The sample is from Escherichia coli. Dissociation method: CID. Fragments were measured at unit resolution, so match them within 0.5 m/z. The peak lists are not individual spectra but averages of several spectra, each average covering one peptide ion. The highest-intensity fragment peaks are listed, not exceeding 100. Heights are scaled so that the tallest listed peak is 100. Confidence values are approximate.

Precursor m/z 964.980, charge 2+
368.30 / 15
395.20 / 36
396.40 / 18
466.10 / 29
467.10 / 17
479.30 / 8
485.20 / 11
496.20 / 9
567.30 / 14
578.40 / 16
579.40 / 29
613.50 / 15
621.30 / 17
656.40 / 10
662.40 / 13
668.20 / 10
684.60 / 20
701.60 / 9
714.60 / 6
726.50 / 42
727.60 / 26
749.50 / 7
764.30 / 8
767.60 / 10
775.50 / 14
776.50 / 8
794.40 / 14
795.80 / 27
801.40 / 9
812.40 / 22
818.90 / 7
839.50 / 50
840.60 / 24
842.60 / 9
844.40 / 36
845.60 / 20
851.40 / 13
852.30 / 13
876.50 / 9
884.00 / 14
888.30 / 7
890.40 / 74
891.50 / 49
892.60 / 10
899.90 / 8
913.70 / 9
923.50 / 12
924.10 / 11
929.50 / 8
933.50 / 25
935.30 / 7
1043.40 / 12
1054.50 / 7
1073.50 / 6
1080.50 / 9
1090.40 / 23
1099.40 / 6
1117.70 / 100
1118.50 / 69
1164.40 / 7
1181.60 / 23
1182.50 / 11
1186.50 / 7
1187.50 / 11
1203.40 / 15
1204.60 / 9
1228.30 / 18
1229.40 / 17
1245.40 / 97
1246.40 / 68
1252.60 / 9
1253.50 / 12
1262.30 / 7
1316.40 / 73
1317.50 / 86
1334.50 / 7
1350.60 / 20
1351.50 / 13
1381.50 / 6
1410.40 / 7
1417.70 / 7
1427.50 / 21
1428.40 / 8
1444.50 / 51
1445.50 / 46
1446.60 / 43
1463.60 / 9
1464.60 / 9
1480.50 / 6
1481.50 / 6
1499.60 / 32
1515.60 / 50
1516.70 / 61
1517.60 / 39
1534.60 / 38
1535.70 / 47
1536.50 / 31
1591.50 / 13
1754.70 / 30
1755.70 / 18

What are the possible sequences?
AGVSVAQAQYDLM[+15.9949]LAGYR (99%)

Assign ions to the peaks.
y3 at 395.20, y4 at 466.10, y5 at 579.40, y6 at 726.50, y7 at 839.50, y9 at 1117.70, y10 at 1245.40, y11 at 1316.40, y12 at 1444.50, y13 at 1515.60, y15^2 at 851.40, y17^2 at 929.50, b6 at 485.20, b9 at 812.40, b11 at 1090.40, b12 at 1203.40, b13 at 1350.60, b14 at 1463.60, b15 at 1534.60, b16 at 1591.50, b17 at 1754.70, y9-H2O at 1099.40, y12-NH3 at 1427.50, b9-H2O at 794.40, b11-NH3 at 1073.50, b12-NH3 at 1186.50, b15-H2O at 1516.70, y6 iso1 at 727.60, y7 iso1 at 840.60, y9 iso1 at 1118.50, b12 iso1 at 1204.60, y10 iso1 at 1246.40, b13 iso1 at 1351.50, y12-NH3 iso1 at 1428.40, y12 iso1 at 1445.50, b14 iso1 at 1464.60, b15-H2O iso1 at 1517.60, b17 iso1 at 1755.70

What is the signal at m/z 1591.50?
Identity of m/z 1591.50: b16 - the first 16 residues (AGVSVAQAQYDLMLAG), charge 1+.

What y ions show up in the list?
y3, y4, y5, y6, y7, y9, y10, y11, y12, y13, y15 and y17.

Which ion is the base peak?
For m/z 1117.70, the assignment is y9: the last 9 residues (YDLMLAGYR), charge 1+.